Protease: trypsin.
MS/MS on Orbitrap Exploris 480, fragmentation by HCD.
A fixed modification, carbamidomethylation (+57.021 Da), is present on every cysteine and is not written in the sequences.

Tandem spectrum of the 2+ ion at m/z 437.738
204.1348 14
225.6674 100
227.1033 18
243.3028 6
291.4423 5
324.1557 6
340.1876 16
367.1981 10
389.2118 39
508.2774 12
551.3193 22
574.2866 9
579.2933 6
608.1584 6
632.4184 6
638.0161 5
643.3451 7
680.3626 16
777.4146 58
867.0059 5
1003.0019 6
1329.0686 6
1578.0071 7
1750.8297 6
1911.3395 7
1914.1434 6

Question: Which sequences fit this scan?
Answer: {"PPELAYGK": 0.99}

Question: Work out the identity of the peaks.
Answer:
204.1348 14 y2+
225.6674 100 ?
227.1033 18 internal-PE
243.3028 6 ?
291.4423 5 ?
324.1557 6 b3+
340.1876 16 internal-PEL
367.1981 10 y3+
389.2118 39 y7++
508.2774 12 b5+
551.3193 22 y5+
574.2866 9 internal-PELAY
579.2933 6 ?
608.1584 6 ?
632.4184 6 ?
638.0161 5 ?
643.3451 7 ?
680.3626 16 y6+
777.4146 58 y7+
867.0059 5 ?
1003.0019 6 ?
1329.0686 6 ?
1578.0071 7 ?
1750.8297 6 ?
1911.3395 7 ?
1914.1434 6 ?

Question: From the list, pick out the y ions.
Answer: y2, y3, y5, y6 and y7.

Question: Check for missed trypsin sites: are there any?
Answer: Missed cleavages: none.